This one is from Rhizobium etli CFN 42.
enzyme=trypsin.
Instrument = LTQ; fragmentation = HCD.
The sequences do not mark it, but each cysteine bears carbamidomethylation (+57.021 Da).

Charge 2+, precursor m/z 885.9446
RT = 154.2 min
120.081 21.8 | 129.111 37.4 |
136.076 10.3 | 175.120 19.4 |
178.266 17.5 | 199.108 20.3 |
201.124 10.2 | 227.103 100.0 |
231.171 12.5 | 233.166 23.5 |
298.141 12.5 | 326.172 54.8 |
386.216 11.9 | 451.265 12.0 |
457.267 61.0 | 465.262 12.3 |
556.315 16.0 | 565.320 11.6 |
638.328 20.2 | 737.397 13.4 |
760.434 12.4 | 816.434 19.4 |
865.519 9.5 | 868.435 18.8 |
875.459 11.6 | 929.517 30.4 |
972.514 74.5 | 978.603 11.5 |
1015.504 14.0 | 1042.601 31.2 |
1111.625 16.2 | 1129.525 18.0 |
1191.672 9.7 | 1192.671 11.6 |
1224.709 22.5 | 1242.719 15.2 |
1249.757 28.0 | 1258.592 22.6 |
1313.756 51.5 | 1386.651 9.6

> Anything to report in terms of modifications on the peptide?
No, nothing to report.

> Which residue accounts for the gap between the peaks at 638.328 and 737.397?
Delta = 99.069; match: valine (V) (residue mass 99.068).

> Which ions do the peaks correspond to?
ion	m/z
y(1)	175.120
y(5)	638.328
y(6)	737.397
y(7)	868.435
y(8)	1015.504
y(10)	1258.592
y(11)	1386.651
imm. F	120.081

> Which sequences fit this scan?
LGLTQENFMVTFQSR
Confidence: very high, 99%
Also possible: none found

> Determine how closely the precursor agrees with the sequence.
From the calculated m/z, 885.9458, an error of -1.4 ppm follows.

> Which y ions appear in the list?
y1, y5, y6, y7, y8, y10 and y11.

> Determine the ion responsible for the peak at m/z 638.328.
Peak m/z 638.328 -> y(5): the last 5 residues (TFQSR), charge 1+.

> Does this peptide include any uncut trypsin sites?
None.